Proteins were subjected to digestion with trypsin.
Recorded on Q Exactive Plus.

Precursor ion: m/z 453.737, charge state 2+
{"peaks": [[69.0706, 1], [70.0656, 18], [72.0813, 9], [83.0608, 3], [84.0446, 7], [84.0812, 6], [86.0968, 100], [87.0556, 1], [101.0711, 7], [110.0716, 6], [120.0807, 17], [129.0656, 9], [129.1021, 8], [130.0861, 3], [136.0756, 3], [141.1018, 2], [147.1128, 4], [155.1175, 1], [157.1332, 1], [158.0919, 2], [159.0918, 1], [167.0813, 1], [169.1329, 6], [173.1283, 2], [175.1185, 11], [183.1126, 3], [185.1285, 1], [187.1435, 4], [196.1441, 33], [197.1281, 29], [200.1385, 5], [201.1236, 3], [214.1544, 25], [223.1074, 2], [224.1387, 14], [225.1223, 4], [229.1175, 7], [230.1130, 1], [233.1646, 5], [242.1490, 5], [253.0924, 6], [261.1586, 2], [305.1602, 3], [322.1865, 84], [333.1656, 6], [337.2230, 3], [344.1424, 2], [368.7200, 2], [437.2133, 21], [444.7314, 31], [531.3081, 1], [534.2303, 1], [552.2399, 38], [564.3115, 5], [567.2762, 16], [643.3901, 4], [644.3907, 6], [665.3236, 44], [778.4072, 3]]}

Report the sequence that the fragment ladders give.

The neutral mass of the precursor (m/z 453.737, 2+) is 905.459 Da.

y ions read from the C-terminal end; the starting point is water plus a proton (19.018):
y1 175.1185: +156.1007 = R
y2 322.1865: +147.0680 = F
y3 437.2133: +115.0268 = D
y4 552.2399: +115.0266 = D
y5 665.3236: +113.0837 = L/I
y6 778.4072: +113.0836 = L/I
Step from the last y ion to MH+: 128.06 = Q

Spectrum assigned to QILDDFR (calc. 905.461 Da). The ladders do not distinguish L from I.

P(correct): 99%
Identified fragments: 86.0968 [imm. L/I]; 322.1865 [y2]; 665.3236 [y5]; 552.2399 [y4]; 444.7314 [p-H2O 2+]; 214.1544 [a2]; 437.2133 [y3]; 120.0807 [imm. F]; 567.2762 [b5-H2O]; 224.1387 [b2-H2O]; 175.1185 [y1]; 84.0446 [imm. Q-NH3]; 229.1175 [internal LD]; 101.0711 [a1]; 333.1656 [y5 2+]; 242.1490 [b2]; 225.1223 [b2-NH3]; 201.1236 [internal LD-CO]; 305.1602 [y2-NH3]; 778.4072 [y6]; 337.2230 [b3-H2O]; 344.1424 [internal LDD]; 158.0919 [y1-NH3]; 534.2303 [y4-H2O]